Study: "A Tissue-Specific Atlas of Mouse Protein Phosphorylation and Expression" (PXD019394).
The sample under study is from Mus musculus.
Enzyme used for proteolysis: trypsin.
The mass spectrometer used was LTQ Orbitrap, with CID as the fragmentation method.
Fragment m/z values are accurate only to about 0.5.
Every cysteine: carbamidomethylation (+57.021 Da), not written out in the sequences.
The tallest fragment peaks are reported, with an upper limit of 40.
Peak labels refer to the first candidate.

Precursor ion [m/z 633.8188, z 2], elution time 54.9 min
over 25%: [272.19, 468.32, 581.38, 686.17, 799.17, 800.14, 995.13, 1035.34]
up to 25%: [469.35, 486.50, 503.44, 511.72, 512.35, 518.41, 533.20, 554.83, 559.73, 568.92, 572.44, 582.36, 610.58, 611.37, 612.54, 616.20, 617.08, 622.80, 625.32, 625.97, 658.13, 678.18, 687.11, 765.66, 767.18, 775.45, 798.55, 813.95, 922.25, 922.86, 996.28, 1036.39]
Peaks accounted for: 272.19 [y2+ +PR], 686.17 [y6+], 799.17 [y7+ +L], 468.32 [b4+], 581.38 [b5+ +L], 678.18 [b6+ +P], 995.13 [b9+ +SET], 469.35 [b4+ isotope], 582.36 [b5+ isotope], 687.11 [y6+ isotope], 800.14 [y7+ isotope], 996.28 [b9+ isotope]
Best hit: [Gln->pyro-Glu]-QELNLPSETPR
Match probability: 85%
Not ruled out: none in contention
Mods: cyclisation to pyroglutamate on the N-terminus; Matched intensity: 69%; Precursor neutral mass: 1265.623 Da